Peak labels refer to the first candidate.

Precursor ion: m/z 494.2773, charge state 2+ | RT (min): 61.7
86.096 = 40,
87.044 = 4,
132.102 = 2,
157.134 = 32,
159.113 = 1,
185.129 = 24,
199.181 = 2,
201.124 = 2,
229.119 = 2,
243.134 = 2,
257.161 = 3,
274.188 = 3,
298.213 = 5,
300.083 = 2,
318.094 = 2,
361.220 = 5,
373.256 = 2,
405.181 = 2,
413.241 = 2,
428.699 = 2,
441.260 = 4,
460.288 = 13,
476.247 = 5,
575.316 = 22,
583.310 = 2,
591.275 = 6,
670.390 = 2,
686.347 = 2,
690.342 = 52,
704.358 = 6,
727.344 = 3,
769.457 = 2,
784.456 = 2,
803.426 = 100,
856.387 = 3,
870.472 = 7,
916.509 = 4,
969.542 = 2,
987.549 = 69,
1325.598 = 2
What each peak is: [(86.10, "imm. L/I"), (157.13, "a2"), (185.13, "b2"), (201.12, "LD-28 internal"), (229.12, "LD internal"), (257.16, "y2-17"), (274.19, "y2"), (298.21, "b3"), (300.08, "DDS-18 internal"), (318.09, "DDS internal"), (373.26, "y3"), (413.24, "b4"), (460.29, "y4"), (575.32, "y5"), (690.34, "y6"), (803.43, "y7"), (870.47, "b8"), (916.51, "y8"), (987.55, "parent")]
Putative peptide: ALLDDSVRV
Confidence: 99%
Mods: none; Formula: C42H74N12O15; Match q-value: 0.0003; Protein: Aladin (AAAS, Q9NRG9); Position in protein: 169-177; Taxon: Homo sapiens; Observed mass: 986.540 Da
Apparently also in the isolation window: SM(+15.99)LGPPQEL (2+), giving y1 132.10, b4 405.18, y5 583.31, b7 727.34, b8 856.39

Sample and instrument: In terms of species, the sample is from Homo sapiens. The sample: run type: fraction series; strain: SK-N-MC expressing HLA-A*02:01; material: cells; health: Ewing sarcoma; treatment: untreated; extract: HLA class I peptides (bb7.2 immunoprecipitation); fraction: 10. Was there a digestion step? No, the peptides were measured without protease treatment. The spectra were recorded on Orbitrap Fusion.